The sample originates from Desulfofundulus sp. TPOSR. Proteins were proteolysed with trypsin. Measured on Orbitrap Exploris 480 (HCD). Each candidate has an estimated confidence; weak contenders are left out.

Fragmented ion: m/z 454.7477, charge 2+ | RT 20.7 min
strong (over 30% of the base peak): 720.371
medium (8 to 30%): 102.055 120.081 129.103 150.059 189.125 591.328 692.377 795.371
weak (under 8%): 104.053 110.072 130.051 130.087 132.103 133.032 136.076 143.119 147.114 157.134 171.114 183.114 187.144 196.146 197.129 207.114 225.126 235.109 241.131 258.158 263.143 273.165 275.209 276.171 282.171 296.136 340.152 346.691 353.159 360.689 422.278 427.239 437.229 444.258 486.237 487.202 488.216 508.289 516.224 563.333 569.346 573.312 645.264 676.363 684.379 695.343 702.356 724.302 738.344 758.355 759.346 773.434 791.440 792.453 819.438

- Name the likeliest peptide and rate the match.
  TRVSFEVA [95%]

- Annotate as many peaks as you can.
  {"189.125": "y2", "258.158": "b2", "444.258": "b4", "591.328": "b5", "720.371": "b6", "360.689": "b6++", "819.438": "b7", "171.114": "y2-H2O", "241.131": "b2-NH3", "573.312": "b5-H2O", "702.356": "b6-H2O", "563.333": "a5", "692.377": "a6", "791.440": "a7", "207.114": "SF-CO internal", "235.109": "SF internal", "102.055": "imm. E", "120.081": "imm. F"}

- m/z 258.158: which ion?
  At m/z 258.158: b2, corresponding to the first 2 residues (TR), charge 1+.

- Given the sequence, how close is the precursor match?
  The error is +5.0 ppm, given a calculated m/z of 454.7454.

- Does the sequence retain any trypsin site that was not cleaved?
  Cleavage did not occur after R2; the total is 1.